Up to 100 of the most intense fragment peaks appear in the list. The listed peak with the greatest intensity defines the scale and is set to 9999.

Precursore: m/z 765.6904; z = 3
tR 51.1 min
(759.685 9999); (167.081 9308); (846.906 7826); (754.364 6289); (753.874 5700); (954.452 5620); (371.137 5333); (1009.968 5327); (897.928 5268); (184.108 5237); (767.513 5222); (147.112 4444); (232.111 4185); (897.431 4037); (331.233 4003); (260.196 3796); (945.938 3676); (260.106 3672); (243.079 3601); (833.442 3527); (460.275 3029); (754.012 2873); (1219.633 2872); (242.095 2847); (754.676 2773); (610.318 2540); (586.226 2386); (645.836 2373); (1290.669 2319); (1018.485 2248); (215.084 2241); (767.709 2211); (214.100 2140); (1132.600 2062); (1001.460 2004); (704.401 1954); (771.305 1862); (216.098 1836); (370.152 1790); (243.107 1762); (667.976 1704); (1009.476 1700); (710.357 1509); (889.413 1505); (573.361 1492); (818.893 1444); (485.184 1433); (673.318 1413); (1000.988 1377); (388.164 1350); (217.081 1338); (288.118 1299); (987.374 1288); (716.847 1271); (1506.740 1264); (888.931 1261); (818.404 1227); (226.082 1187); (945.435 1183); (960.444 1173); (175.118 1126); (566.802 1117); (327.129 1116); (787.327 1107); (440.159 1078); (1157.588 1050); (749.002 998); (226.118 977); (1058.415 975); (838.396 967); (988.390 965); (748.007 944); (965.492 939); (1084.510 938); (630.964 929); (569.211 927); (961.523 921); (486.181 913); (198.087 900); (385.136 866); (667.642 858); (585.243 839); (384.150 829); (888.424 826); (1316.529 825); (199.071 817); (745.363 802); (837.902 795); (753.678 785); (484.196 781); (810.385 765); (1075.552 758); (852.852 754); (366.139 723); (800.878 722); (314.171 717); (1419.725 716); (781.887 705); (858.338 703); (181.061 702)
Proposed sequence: QMQNTGESEASGNKEMIEALK (0.99)
Modifications: none; Chemical formula: C92H155N27O37S2; Monoisotopic mass: 2294.0519 Da; Intensity explained: 65%; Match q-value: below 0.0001; Taxon: Homo sapiens; Precursor neutral mass: 2294.049 Da; Residues the ladder does not order: Q1-M2, G12-K14
Assigned peaks:
m/z 147.112: y1
m/z 260.196: y2
m/z 331.233: y3
m/z 460.275: y4
m/z 573.361: y5
m/z 704.401: y6
m/z 833.442: y7
m/z 1132.600: y10
m/z 566.802: y10++
m/z 1219.633: y11
m/z 610.318: y11++
m/z 1290.669: y12
m/z 645.836: y12++
m/z 710.357: y13++
m/z 1506.740: y14
m/z 753.874: y14++
m/z 818.404: y15++
m/z 846.906: y16++
m/z 897.431: y17++
m/z 954.452: y18++
m/z 1018.485: y19++
m/z 260.106: b2
m/z 388.164: b3
m/z 745.363: y14-NH3++
m/z 837.902: y16-H2O++
m/z 838.396: y16-NH3++
m/z 888.424: y17-H2O++
m/z 945.938: y18-NH3++
m/z 1009.476: y19-H2O++
m/z 1009.968: y19-NH3++
m/z 242.095: b2-H2O
m/z 243.079: b2-NH3
m/z 370.152: b3-H2O
m/z 371.137: b3-NH3
m/z 484.196: b4-H2O
m/z 485.184: b4-NH3
m/z 585.243: b5-H2O
m/z 586.226: b5-NH3
m/z 771.305: b7-H2O
m/z 858.338: b8-H2O
m/z 987.374: b9-H2O
m/z 1058.415: b10-H2O
m/z 787.327: b15-H2O++
m/z 852.852: b16-H2O++
m/z 232.111: a2
m/z 759.685: precursor-H2O+++
m/z 198.087: NT-H2O internal
m/z 199.071: ES-H2O internal
m/z 216.098: NT internal
m/z 217.081: ES internal
m/z 243.107: QN internal
m/z 288.118: TGE internal
m/z 314.171: IEA internal
m/z 888.931: y17-H2O++ 13C
m/z 897.928: y17++ 13C

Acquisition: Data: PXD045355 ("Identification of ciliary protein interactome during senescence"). The sample was obtained from Homo sapiens. The sample: strain: RPTEC/TERT1; material: renal proximal tubular epithelial cells; genotype: APEX2 only; extract: streptavidin enrichment of biotinylated proteins. Proteins were cut into peptides with trypsin. Recorded on Q Exactive.